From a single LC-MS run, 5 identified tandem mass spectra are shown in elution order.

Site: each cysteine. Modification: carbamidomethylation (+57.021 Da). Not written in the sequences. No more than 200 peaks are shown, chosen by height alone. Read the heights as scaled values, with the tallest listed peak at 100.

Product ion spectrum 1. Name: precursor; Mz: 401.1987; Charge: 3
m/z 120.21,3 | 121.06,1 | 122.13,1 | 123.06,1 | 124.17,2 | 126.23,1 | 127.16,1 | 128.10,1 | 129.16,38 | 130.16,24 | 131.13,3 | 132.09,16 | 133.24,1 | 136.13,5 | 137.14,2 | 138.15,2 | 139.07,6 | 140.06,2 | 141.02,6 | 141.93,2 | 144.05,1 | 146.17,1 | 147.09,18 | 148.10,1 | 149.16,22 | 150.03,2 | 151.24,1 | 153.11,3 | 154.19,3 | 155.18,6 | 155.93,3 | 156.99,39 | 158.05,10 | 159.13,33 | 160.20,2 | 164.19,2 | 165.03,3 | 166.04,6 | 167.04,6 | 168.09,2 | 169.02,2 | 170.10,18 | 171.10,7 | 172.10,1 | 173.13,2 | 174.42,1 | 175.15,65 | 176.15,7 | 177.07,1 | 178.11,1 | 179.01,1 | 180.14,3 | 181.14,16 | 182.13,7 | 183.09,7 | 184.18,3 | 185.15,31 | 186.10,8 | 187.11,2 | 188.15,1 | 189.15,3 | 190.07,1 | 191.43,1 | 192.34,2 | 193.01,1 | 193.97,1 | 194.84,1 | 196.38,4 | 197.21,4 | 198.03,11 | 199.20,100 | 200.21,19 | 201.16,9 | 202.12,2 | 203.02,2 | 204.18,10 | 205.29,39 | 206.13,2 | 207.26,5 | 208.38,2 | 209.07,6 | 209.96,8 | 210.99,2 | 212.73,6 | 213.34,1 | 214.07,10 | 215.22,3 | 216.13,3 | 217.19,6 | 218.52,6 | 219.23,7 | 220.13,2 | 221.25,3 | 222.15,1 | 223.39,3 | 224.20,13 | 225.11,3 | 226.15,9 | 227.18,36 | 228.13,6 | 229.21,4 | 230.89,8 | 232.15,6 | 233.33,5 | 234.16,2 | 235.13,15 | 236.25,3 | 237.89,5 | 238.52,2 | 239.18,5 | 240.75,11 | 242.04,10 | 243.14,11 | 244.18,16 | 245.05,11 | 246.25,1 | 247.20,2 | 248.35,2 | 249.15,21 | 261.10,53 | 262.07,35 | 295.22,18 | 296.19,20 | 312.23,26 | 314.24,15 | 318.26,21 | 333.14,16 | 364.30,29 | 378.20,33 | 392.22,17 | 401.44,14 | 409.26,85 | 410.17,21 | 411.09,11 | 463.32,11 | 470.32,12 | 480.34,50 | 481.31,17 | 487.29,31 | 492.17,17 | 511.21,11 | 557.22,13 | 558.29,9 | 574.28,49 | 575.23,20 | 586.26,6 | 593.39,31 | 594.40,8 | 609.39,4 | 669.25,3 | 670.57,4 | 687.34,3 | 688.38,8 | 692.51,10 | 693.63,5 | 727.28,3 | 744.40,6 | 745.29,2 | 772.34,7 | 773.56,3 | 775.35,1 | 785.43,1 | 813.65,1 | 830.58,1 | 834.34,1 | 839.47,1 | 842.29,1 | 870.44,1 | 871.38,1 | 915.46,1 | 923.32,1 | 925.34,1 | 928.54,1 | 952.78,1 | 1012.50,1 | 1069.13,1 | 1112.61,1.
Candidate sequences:
* NM(ox)TM(ox)VLAPHR [0.99]
Peaks accounted for:
  175.15 y1
  205.29 y3^2
  240.75 y4^2
  244.18 b2-H2O
  295.22 y2-NH3
  296.19 b5-H2O^2
  312.23 y2
  314.24 y8^3
  392.22 y3-NH3
  409.26 y3
  410.17 y3 iso1
  463.32 y4-NH3
  480.34 y4
  481.31 y4 iso1
  492.17 b4-H2O
  593.39 y5
  594.40 y5 iso1
  609.39 b5
  692.51 y6
  693.63 y6 iso1

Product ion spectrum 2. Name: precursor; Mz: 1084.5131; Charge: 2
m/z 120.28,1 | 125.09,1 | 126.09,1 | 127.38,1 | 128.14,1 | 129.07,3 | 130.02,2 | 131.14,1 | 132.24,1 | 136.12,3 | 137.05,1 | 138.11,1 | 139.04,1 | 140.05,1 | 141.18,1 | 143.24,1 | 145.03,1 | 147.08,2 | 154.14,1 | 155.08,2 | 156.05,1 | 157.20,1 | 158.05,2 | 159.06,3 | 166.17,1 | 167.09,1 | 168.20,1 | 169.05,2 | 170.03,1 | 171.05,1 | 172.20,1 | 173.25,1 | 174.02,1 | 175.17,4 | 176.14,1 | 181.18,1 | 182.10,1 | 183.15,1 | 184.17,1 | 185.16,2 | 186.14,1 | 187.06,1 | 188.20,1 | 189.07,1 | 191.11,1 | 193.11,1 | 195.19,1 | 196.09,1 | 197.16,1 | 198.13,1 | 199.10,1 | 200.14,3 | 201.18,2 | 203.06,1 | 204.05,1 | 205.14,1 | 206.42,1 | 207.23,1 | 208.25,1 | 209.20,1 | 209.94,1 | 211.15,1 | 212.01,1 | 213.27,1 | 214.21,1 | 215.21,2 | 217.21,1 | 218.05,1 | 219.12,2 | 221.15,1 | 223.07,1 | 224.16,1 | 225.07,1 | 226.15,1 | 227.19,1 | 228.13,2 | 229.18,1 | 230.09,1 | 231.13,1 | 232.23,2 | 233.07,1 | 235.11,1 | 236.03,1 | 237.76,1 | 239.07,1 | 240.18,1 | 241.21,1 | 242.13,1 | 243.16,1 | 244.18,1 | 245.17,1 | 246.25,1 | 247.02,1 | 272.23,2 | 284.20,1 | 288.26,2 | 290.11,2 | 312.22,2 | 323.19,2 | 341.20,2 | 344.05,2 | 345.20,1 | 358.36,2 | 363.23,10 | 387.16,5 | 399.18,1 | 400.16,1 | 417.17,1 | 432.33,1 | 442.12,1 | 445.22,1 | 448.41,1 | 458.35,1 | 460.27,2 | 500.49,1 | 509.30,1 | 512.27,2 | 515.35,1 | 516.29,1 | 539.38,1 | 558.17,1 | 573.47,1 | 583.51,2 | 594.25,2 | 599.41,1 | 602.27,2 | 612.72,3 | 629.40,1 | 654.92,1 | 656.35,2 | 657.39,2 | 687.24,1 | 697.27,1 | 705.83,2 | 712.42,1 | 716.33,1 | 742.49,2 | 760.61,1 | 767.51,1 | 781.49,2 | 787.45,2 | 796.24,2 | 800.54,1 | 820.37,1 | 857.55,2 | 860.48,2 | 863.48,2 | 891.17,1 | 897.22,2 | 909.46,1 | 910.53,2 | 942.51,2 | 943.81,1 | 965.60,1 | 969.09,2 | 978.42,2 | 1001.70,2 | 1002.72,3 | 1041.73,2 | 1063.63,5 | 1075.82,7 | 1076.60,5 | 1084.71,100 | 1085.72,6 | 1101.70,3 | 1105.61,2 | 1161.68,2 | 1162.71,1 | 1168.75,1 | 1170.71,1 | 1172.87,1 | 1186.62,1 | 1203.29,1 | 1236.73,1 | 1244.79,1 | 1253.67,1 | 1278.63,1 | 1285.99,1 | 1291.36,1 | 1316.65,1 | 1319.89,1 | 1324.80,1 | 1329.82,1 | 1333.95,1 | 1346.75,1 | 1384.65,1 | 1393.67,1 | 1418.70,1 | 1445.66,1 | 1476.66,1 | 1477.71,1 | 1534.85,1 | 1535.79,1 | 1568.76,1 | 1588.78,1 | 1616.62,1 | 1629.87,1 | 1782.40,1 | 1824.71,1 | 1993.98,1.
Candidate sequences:
* RDDNFQTSVPGVFVAGDMGR [0.99]
Peaks accounted for:
  120.28 Imm-F
  129.07 a1
  157.20 y1-H2O
  175.17 y1
  215.21 y2-NH3
  232.23 y2
  272.23 b2
  363.23 y3
  387.16 b3
  460.27 y4-H2O
  860.48 b7-NH3
  1063.63 b9
  1075.82 parent-H2O^2
  1105.61 y11
  1316.65 b12
  1445.66 b13-H2O
  1534.85 a14

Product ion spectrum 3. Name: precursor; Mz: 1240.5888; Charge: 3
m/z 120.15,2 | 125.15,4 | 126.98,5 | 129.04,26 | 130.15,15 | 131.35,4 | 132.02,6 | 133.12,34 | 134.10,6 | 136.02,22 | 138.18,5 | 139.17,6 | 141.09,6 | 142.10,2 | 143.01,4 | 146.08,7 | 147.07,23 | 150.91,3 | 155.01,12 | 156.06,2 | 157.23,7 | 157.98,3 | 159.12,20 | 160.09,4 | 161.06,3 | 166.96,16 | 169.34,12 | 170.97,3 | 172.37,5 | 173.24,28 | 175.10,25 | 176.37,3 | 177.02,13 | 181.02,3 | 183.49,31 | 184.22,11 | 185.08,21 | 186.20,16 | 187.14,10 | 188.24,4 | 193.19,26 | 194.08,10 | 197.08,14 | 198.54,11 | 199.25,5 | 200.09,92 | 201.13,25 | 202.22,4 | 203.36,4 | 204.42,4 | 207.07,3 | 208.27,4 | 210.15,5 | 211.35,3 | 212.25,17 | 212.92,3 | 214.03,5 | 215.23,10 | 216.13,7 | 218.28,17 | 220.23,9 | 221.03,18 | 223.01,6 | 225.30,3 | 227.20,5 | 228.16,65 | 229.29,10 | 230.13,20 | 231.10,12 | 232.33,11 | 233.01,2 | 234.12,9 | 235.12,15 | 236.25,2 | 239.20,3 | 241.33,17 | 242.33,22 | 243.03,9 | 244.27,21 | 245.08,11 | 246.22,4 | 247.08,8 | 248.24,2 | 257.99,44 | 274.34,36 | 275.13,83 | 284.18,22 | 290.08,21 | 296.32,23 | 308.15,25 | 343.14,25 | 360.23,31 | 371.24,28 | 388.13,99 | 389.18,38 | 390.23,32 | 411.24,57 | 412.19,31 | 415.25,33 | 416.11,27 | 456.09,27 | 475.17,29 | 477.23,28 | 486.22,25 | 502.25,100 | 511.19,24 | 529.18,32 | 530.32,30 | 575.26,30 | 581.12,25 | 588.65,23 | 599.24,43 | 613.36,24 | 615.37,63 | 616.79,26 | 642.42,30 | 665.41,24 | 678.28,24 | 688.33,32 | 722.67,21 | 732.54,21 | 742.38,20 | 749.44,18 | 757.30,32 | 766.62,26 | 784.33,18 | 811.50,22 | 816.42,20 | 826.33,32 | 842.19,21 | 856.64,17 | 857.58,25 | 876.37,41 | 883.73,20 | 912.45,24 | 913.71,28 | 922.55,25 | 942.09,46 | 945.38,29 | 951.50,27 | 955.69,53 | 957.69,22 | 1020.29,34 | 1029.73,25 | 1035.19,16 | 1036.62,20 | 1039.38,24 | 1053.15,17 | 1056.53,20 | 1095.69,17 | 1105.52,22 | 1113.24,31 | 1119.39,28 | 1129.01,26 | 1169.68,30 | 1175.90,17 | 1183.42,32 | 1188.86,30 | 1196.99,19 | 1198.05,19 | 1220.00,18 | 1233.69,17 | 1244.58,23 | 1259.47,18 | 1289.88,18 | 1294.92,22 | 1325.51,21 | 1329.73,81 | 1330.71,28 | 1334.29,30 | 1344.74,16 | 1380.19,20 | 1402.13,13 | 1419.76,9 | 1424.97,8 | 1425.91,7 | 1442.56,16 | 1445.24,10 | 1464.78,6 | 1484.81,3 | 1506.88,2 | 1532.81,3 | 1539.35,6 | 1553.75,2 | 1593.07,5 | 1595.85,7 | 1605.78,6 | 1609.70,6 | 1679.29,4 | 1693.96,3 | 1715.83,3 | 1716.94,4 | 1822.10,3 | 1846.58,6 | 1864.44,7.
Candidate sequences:
* RNEAQSAVVDVDEAETAESFELPGADLSGEELSVR [0.99]
Peaks accounted for:
  120.15 Imm-F
  129.04 a1
  175.10 y1
  274.34 y2
  599.24 b5
  665.41 y13^2
  732.54 y6
  757.30 b7
  876.37 y8
  955.69 b9
  1169.68 b11
  1244.58 b23^2
  1325.51 y25^2
  1329.73 y13
  1330.71 y13 iso1
  1484.81 b14
  1553.75 y15-H2O
  1595.85 b15-H2O

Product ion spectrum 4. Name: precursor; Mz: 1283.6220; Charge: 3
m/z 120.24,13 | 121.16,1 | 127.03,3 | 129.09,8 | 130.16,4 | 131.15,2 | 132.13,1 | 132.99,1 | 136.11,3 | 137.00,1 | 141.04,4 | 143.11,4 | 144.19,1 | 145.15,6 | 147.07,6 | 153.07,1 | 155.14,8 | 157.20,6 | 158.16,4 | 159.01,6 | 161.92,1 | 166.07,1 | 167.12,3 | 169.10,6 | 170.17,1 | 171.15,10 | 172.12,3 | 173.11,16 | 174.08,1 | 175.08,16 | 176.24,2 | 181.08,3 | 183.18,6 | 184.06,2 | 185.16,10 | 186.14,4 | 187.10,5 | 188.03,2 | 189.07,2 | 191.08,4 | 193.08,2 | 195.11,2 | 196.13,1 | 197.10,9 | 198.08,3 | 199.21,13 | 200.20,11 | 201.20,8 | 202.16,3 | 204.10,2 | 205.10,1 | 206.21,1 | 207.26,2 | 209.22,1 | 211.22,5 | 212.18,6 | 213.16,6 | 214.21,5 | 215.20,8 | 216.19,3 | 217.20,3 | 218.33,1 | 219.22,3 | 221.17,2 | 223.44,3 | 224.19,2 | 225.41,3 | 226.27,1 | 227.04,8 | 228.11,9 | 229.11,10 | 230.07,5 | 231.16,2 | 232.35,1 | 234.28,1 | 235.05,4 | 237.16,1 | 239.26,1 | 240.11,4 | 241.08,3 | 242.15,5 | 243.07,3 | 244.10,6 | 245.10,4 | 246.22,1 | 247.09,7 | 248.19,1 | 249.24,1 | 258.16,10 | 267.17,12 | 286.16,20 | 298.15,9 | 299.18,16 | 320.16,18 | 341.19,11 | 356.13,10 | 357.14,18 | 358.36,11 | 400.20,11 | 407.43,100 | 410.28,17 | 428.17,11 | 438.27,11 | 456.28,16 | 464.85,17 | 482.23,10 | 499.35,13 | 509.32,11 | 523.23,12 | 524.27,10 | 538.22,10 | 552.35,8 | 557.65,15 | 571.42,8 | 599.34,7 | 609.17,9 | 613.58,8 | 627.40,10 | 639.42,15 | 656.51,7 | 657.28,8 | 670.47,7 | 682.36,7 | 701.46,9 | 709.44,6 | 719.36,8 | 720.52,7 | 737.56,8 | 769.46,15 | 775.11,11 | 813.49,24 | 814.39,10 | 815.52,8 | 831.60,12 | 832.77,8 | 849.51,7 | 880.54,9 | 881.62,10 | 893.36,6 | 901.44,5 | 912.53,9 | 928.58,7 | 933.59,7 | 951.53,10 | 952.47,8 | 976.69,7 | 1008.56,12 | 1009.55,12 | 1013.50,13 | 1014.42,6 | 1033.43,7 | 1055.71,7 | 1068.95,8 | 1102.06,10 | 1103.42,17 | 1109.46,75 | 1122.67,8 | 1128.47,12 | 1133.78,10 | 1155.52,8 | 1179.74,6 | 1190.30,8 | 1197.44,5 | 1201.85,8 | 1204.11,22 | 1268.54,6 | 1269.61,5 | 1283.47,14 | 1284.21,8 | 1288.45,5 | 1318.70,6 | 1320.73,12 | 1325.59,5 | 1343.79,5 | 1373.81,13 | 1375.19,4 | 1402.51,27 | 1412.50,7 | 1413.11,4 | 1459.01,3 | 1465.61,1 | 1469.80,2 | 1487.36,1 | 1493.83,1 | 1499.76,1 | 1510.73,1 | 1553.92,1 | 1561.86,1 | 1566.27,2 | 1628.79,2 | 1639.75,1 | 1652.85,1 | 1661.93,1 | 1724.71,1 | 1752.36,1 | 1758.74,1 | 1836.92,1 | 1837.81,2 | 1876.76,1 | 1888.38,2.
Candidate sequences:
* TAFFGPPSQIGPELGTTNWADIFSTVADDPAEANRR [0.90]
Peaks accounted for:
  145.15 a2
  155.14 b2-H2O
  159.01 Imm-W
  173.11 b2
  175.08 y1
  320.16 b3
  407.43 y7^2
  428.17 y3-NH3
  464.85 y8^2
  499.35 y4-NH3
  627.40 y5-H2O
  701.46 y13^2
  775.11 y14^2
  813.49 y7
  814.39 y7 iso1
  831.60 y15^2
  928.58 y8
  933.59 b9
  1008.56 y18-H2O^2
  1103.42 b11 or y31-H2O^3
  1109.46 y31^3
  1128.47 y32^3
  1204.11 y22^2
  1318.70 b25^2
  1373.81 y25^2
  1402.51 y26^2
  1566.27 y29^2

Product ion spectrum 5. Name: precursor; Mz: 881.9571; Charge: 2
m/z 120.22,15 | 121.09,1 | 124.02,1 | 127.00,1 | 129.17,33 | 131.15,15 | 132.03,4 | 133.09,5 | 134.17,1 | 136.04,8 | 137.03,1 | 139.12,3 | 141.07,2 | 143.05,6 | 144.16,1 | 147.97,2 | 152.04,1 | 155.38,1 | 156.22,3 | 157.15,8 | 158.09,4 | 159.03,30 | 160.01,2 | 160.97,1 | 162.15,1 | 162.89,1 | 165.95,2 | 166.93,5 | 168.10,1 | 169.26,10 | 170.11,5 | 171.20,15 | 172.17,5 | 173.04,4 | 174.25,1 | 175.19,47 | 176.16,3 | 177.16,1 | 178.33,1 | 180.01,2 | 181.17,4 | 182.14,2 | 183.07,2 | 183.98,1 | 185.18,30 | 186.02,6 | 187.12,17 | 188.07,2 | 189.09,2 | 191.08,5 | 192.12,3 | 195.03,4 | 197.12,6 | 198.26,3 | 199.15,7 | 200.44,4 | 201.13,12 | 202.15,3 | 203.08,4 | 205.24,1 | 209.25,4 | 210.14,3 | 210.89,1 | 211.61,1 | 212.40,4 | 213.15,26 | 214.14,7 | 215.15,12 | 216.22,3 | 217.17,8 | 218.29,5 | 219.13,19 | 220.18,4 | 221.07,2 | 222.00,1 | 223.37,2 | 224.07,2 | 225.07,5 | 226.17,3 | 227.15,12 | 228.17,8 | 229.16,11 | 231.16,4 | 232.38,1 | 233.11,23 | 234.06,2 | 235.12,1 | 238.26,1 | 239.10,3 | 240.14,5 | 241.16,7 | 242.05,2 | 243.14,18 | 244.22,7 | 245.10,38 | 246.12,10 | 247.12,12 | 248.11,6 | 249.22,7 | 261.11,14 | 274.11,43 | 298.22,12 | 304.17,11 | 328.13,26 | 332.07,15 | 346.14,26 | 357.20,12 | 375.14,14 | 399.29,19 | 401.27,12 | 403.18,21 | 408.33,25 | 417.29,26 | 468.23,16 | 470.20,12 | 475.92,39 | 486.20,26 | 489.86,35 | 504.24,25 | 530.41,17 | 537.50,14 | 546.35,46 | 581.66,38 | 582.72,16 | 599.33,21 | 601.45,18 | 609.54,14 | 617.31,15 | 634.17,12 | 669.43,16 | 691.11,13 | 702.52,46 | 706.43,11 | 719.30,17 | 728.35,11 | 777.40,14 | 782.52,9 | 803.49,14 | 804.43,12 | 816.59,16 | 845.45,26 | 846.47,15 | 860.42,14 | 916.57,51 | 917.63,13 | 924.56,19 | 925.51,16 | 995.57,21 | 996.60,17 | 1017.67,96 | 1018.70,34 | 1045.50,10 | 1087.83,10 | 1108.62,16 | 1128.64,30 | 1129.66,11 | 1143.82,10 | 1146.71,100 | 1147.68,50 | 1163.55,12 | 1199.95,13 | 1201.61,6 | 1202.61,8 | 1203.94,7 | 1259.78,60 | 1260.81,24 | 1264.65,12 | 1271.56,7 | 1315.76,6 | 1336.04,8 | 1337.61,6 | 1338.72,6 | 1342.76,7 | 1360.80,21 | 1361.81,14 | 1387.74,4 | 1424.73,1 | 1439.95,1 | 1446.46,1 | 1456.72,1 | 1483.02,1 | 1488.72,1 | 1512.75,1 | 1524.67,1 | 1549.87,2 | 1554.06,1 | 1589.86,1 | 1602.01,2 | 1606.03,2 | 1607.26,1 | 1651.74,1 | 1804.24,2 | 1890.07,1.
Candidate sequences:
* SADETLETTITALLER [0.99]
Peaks accounted for:
  131.15 a2
  141.07 b2-H2O
  157.15 y1-H2O
  159.03 b2
  175.19 y1
  274.11 b3
  304.17 y2
  375.14 a4
  399.29 y3-H2O
  403.18 b4
  417.29 y3
  486.20 b5-H2O
  504.24 b5
  530.41 y4
  599.33 b6-H2O
  601.45 y5
  617.31 b6
  702.52 y6
  728.35 b7-H2O
  916.57 y8
  917.63 y8 iso1
  1017.67 y9
  1018.70 y9 iso1
  1128.64 y10-H2O
  1146.71 y10
  1147.68 y10 iso1
  1259.78 y11
  1260.81 y11 iso1
  1342.76 y12-H2O
  1360.80 y12
  1361.81 y12 iso1

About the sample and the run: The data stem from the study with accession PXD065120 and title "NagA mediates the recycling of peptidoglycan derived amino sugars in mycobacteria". In terms of species, the sample is from Mycolicibacterium smegmatis. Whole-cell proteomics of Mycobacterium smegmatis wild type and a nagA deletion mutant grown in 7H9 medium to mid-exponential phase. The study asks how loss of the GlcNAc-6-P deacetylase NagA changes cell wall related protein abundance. Sample conditions: material: whole cells; medium: Middlebrook 7H9; time: mid-exponential phase (OD600 0.8); genotype: wild type. Proteins were subjected to digestion with trypsin. Instrument used: Orbitrap Fusion. Fragment tolerance: 0.5 m/z.